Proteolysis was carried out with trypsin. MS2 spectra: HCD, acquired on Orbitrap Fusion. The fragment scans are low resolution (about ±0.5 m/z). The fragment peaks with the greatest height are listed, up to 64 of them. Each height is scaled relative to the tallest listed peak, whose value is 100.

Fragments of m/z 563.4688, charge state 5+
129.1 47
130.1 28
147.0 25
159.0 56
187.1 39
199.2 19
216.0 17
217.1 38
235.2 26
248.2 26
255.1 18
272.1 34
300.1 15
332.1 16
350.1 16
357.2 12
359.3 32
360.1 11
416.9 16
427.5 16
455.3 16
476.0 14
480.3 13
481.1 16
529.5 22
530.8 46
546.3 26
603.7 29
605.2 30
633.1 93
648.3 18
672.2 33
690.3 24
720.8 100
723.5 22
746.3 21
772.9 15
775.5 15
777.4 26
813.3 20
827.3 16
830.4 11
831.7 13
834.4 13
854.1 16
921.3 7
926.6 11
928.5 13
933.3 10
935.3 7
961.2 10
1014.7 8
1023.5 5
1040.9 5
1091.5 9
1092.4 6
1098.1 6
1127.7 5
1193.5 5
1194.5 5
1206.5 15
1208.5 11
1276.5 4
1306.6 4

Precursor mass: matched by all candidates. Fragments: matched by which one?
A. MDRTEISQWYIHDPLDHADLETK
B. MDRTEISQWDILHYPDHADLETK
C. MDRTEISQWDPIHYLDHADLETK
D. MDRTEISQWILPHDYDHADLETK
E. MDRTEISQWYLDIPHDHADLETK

D, MDRTEISQWILPHDYDHADLETK. Counting the matched b and y ions gives 17 for A, 18 for B, 17 for C, 22 for D and 17 for E.

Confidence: 0.99
Fragment assignments:
* 720.8 = y12^2+
* 633.1 = b5
* 159.0 = imm. W
* 129.1 = y1-18
* 672.2 = y11^2+
* 605.2 = y5
* 603.7 = y10^2+
* 546.3 = y9^2+
* 248.2 = y2
* 777.4 = y13^2+
* 147.0 = y1
* 690.3 = y17^3+
* 746.3 = b6
* 813.3 = y7
* 481.1 = y12^3+ or b8^2+
* 775.5 = b19^3+
* 1206.5 = y10
* 928.5 = y8
* 834.4 = y14^2+
* 933.3 = a8
* 961.2 = b8
* 1091.5 = y9
* 1092.4 = y9 M+1